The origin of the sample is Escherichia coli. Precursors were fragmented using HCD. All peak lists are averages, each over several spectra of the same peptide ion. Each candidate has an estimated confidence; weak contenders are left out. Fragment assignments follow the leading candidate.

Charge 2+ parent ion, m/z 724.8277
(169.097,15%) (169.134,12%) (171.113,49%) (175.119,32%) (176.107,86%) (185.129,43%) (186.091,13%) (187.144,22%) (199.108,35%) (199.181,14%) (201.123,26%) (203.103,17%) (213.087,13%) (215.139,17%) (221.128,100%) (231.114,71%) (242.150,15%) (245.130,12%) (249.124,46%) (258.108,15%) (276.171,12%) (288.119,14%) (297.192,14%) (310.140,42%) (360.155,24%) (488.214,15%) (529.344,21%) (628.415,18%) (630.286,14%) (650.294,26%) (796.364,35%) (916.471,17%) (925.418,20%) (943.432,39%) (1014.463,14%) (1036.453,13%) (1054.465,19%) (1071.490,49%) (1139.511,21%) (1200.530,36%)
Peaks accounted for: 310.140 (y2 +YQ), 796.364 (y6), 943.432 (y7 +F), 1014.463 (y8 +A), 1071.490 (y9 +G), 1200.530 (y10 +E), 249.124 (b2 +FT), 1139.511 (b10), 925.418 (y7-H2O), 1054.465 (y9-NH3), 231.114 (b2-H2O), 360.155 (b3-H2O), 488.214 (b5-H2O), 221.128 (a2), 258.108 (internal EGA), 276.171 (internal FK), 288.119 (internal TEG)
Best hit: FTEGAFKDWGYQ - firm, 99%
Chemical formula: C69H89N15O20 | Theoretical neutral mass: 1447.6408 Da | Intensity explained: 51% | Backbone bonds with an ion: 6 of 11 | Protein: Isocitrate dehydrogenase [NADP] (icd, P08200) | Location: 236-247 | Species: Escherichia coli | Residues whose order the peaks leave open: F1-T2, K7-G10, Y11-Q12